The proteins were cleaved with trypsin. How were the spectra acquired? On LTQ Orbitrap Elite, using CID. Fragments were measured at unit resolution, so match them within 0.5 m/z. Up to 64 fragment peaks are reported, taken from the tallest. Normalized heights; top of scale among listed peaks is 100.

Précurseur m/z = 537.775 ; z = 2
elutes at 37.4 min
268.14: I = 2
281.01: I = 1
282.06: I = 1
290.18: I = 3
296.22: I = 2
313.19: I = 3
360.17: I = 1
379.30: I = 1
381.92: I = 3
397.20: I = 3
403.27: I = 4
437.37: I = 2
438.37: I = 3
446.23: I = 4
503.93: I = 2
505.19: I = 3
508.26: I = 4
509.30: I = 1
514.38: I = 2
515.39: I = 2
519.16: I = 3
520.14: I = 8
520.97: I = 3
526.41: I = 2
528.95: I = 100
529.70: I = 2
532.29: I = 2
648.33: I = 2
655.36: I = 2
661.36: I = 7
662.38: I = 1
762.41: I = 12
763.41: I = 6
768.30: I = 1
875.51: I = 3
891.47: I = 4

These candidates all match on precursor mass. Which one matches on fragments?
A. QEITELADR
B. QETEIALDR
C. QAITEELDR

C: QAITEELDR. Count the b and y ions that match: 1 for A, 2 for B and 9 for C.

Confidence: high, 99%
Matched peaks: [(290.18, "y2"), (296.22, "b3-NH3"), (313.19, "b3"), (381.92, "y6(2+)"), (397.20, "b4-NH3"), (403.27, "y3"), (438.37, "y7(2+)"), (514.38, "y4-H2O"), (528.95, "precursor-H2O(2+)"), (532.29, "y4"), (655.36, "b6-NH3"), (661.36, "y5"), (662.38, "y5+i"), (762.41, "y6"), (763.41, "y6+i"), (875.51, "y7")]